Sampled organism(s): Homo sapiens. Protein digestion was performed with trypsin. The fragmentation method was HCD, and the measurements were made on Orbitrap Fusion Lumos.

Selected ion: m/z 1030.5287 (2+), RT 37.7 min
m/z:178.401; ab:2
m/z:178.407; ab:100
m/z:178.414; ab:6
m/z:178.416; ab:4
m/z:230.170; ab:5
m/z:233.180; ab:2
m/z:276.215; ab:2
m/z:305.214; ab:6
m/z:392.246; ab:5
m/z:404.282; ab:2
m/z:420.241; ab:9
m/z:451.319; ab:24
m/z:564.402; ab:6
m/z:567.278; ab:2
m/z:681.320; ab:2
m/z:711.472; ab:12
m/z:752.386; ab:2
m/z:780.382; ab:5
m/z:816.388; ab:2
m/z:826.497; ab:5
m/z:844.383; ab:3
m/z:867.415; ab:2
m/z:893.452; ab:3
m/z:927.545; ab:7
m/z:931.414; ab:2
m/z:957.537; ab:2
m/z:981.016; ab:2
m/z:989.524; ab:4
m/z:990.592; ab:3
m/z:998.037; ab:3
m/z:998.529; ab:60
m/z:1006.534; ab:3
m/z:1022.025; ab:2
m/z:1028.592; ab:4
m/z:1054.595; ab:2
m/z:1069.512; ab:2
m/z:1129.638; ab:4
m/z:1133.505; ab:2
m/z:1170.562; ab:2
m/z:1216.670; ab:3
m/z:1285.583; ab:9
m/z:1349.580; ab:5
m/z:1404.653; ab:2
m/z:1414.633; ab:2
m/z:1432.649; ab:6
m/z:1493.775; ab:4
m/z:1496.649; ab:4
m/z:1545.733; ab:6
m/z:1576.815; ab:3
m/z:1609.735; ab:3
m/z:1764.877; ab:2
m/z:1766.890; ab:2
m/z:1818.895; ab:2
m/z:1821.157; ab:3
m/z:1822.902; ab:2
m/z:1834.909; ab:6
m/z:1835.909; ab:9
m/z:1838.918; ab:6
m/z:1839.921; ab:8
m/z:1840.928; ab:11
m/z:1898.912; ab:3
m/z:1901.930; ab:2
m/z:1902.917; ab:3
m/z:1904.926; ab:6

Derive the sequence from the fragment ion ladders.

The precursor at m/z 1030.5287 with charge 2+ has a neutral mass of 2059.043 Da.

We read the y series from the C-terminus, starting from water plus a proton (19.018):
y1 451.319: +432.301 = K(+304.21)
y2 564.402: +113.083 = L/I
y3 711.472: +147.070 = F
y4 826.497: +115.025 = D
y5 927.545: +101.048 = T
y6 1028.592: +101.047 = T
y7 1129.638: +101.046 = T
y8 1216.670: +87.032 = S
y? 1493.775: +277.105 = possibly N + Y
Final y -> MH+: 566.28 = possibly D + M(+15.99), or M + M, after taking off the terminal +304.21

b ladder, starting at 1.007 for a proton, read from the N-terminus:
b1 420.241: +419.234 = D with the terminal +304.21
b2 567.278: +147.037 = M(+15.99)
b? 681.320: +114.042 = maybe N, or G + G
b? 844.383: +163.063 = Y
b? 931.414: +87.031 = S
b? 1133.505: +202.091 = possibly A + M, or T + T
b? 1349.580: +216.075 = possibly D + T, or E + S
b? 1496.649: +147.069 = F
b? 1609.735: +113.086 = L/I
Going from the last b ion to the whole peptide (MH+ minus water): 432.30 = K(+304.21)

Sequence with mass gaps: (tmtpro)-DM(ox)<114.042>YSTTTDFLK(tmtpro). L stands for leucine or isoleucine, which have the same mass.

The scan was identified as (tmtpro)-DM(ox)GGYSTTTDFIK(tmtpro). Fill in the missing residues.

Gap 114.042 -> GG (114.043)
Whole peptide: calculated 2059.043 Da, measured 2059.043.

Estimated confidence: high
Peak annotations:
parent-64(2+)	998.53
y_1	451.32
y_3	711.47
b_10-64	1285.58
b_1	420.24
y_5	927.55
y_2	564.40
cleaved tag	305.21
b_11-64	1432.65
b_12-64	1545.73
b_10	1349.58
a_1	392.25
y_4	826.50
b_5-64	780.38
y_7	1129.64
y_6	1028.59
b_11	1496.65
y_11	1493.78
y_8	1216.67
b_5	844.38
b_12	1609.74
y_12-64	1576.82
a_5	816.39
b_6	931.41
b_6-64	867.42
b_4	681.32
b_8-64	1069.51
b_9-64	1170.56
b_2	567.28
b_8	1133.51